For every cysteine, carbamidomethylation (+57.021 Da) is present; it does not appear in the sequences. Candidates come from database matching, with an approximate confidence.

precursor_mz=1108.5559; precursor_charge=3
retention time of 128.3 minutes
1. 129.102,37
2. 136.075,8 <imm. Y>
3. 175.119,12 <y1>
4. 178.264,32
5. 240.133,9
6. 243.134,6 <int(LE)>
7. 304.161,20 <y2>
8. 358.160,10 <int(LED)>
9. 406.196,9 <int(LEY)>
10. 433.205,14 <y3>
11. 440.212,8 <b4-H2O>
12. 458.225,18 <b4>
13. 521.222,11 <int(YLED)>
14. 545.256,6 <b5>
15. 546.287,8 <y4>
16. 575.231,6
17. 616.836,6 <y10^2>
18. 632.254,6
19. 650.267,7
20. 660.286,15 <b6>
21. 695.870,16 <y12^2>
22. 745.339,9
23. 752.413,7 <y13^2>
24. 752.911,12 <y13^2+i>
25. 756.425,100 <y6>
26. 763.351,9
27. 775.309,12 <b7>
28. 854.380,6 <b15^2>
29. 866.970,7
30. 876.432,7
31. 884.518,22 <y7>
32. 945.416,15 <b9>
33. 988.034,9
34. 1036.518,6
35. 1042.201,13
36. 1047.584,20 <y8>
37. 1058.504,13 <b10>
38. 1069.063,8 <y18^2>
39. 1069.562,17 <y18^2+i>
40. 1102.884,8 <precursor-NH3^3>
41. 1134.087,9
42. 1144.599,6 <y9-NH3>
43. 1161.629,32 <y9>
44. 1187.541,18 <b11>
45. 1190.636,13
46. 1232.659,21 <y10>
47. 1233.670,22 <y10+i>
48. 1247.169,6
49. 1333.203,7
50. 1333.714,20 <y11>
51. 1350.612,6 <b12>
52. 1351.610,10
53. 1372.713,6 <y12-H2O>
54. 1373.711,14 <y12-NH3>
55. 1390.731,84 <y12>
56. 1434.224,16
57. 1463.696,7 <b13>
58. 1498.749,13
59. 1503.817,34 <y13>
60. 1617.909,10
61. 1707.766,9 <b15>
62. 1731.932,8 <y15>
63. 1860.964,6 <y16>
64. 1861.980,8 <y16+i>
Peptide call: AEKESDDGLLEYLEDIIGTANYKPLIEER (prob. 99%)
Elemental formula: C146H231N35O53
Calculated monoisotopic mass: 3322.6456 Da
Backbone bonds with an ion: 23 of 28
Organism: Saccharomyces cerevisiae
Order not shown by the fragments: A1-E4, G8-L9, P24-L25

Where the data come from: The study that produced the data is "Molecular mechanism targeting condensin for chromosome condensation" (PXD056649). The specimen is from Saccharomyces cerevisiae. Experimental condition: material: recombinant full-length Sgo1 with condensin holo-complex; treatment: BS3 crosslinking; extract: gel band, GluC then trypsin digest. Proteins were digested with trypsin. Mass spectrometer used: Orbitrap Fusion Lumos.